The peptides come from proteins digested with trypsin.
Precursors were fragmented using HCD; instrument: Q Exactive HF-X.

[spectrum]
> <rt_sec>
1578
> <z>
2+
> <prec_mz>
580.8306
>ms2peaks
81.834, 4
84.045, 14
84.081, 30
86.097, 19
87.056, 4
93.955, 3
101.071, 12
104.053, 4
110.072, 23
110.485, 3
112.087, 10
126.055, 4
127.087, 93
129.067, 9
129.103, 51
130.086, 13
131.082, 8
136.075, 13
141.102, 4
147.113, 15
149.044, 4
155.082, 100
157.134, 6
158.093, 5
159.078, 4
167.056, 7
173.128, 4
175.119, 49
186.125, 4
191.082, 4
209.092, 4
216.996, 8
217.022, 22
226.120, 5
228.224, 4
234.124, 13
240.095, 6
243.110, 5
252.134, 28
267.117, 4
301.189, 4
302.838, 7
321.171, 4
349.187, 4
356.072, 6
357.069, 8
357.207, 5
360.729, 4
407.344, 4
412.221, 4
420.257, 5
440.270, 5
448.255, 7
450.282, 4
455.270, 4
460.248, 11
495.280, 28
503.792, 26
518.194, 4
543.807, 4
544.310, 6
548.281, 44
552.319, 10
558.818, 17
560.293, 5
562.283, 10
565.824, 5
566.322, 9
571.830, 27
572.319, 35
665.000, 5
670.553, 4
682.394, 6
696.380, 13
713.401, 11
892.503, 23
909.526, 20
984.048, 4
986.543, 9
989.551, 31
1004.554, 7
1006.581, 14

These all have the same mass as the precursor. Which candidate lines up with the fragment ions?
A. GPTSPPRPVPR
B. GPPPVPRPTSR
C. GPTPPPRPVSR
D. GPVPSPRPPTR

Select B (GPPPVPRPTSR).

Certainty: very strong
Peaks accounted for: {"b2": 155.082, "a2": 127.087, "y1": 175.119, "p-17^2": 572.319, "y9-17": 989.551, "b3": 252.134, "y9-17^2": 495.280, "p-18^2": 571.830, "y9^2": 503.792, "y8-17": 892.503, "y8": 909.526, "y9": 1006.581, "b3-18": 234.124, "y6-17": 696.380, "y4": 460.248, "y6": 713.401, "y10^2": 552.319, "imm R-17": 112.087, "b10": 986.543, "b5": 448.255, "y1-17": 158.093, "a5": 420.257, "y6^2": 357.207, "y10-17^2": 543.807, "b4": 349.187, "y8^2": 455.270, "PVPR internal": 450.282}